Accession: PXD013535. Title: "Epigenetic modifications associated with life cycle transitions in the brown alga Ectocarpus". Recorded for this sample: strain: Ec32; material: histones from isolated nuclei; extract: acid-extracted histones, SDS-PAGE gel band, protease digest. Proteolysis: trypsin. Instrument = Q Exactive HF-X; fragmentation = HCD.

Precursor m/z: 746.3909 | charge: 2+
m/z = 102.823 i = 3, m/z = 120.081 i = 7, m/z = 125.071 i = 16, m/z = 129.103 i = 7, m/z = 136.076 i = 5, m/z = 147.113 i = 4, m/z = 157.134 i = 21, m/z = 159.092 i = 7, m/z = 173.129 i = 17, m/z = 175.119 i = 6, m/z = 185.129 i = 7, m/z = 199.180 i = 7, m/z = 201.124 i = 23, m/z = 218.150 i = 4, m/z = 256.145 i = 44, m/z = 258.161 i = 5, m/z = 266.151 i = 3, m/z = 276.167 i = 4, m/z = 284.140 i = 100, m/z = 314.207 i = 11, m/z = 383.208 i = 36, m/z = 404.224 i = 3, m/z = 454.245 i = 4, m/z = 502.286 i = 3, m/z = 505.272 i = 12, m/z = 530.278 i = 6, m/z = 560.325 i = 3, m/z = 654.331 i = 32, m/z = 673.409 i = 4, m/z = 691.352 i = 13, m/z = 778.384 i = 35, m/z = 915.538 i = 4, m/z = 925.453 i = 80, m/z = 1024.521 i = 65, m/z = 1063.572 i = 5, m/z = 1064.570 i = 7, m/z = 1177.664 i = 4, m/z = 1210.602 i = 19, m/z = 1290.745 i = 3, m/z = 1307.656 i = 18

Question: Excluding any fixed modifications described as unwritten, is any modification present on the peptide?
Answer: None.

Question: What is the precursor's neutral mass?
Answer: 1490.767 Da, the result of (m/z minus 1.00728) times 2.

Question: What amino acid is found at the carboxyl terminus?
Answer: R, arginine.

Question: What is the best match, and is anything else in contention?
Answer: AIPWVFSWTQTR - very strong

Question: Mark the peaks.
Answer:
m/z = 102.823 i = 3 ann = n/a, m/z = 120.081 i = 7 ann = immonium F, m/z = 125.071 i = 16 ann = n/a, m/z = 129.103 i = 7 ann = n/a, m/z = 136.076 i = 5 ann = n/a, m/z = 147.113 i = 4 ann = n/a, m/z = 157.134 i = 21 ann = a(2), m/z = 159.092 i = 7 ann = immonium W, m/z = 173.129 i = 17 ann = n/a, m/z = 175.119 i = 6 ann = y(1), m/z = 185.129 i = 7 ann = b(2), m/z = 199.180 i = 7 ann = n/a, m/z = 201.124 i = 23 ann = n/a, m/z = 218.150 i = 4 ann = n/a, m/z = 256.145 i = 44 ann = PW-CO internal, m/z = 258.161 i = 5 ann = n/a, m/z = 266.151 i = 3 ann = n/a, m/z = 276.167 i = 4 ann = y(2), m/z = 284.140 i = 100 ann = PW internal, m/z = 314.207 i = 11 ann = n/a, m/z = 383.208 i = 36 ann = PWV internal, m/z = 404.224 i = 3 ann = y(3), m/z = 454.245 i = 4 ann = n/a, m/z = 502.286 i = 3 ann = n/a, m/z = 505.272 i = 12 ann = y(4), m/z = 530.278 i = 6 ann = PWVF internal, m/z = 560.325 i = 3 ann = n/a, m/z = 654.331 i = 32 ann = y(10)++, m/z = 673.409 i = 4 ann = n/a, m/z = 691.352 i = 13 ann = y(5), m/z = 778.384 i = 35 ann = y(6), m/z = 915.538 i = 4 ann = n/a, m/z = 925.453 i = 80 ann = y(7), m/z = 1024.521 i = 65 ann = y(8), m/z = 1063.572 i = 5 ann = n/a, m/z = 1064.570 i = 7 ann = n/a, m/z = 1177.664 i = 4 ann = n/a, m/z = 1210.602 i = 19 ann = y(9), m/z = 1290.745 i = 3 ann = n/a, m/z = 1307.656 i = 18 ann = y(10)

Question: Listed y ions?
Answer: y1, y2, y3, y4, y5, y6, y7, y8, y9 and y10.

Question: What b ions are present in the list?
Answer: b2.